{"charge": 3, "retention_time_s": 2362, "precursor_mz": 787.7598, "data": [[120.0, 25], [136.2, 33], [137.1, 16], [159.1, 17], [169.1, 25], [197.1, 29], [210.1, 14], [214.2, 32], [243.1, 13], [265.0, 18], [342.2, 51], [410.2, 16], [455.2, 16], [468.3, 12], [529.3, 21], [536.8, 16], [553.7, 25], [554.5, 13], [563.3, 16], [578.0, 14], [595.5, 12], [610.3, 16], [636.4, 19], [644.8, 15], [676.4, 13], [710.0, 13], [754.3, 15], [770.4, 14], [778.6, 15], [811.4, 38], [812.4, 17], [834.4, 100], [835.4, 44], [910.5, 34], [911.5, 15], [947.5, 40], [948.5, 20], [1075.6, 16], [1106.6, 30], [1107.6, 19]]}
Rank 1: VETK[Label:13C(6)15N(2)]PATQASSFPVVGGSPSVATK[Label:13C(6)15N(2)]
Probability: 90%
Modified residues: a heavy SILAC label on K4 and a heavy SILAC label on K24
Chemical formula: C91[13C]12H169N23[15N]4O35
Calculated monoisotopic mass: 2360.2558 Da
Precursor mass error: +0.7 ppm
Intensity explained: 28%
Source protein: Nucleolar protein NET1 (NET1, P47035)
Protein positions: 813-836
Observed mass: 2360.258 Da
Peak annotations: 120.0: Imm-F; 468.3: b9 2+; 553.7: y12 2+; 563.3: b5; 610.3: y6; 754.3: y8; 811.4: y9; 812.4: y9 M+1; 910.5: y10; 911.5: y10 M+1; 1106.6: y12; 1107.6: y12 M+1

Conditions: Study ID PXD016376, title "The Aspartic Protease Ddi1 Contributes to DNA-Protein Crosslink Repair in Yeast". The biological source of the sample is Saccharomyces cerevisiae. The sample: material: chromatin fraction. Proteolytic enzyme: trypsin. Instrument: Orbitrap Fusion (fragmentation by HCD). Fragment tolerance: 0.5 m/z.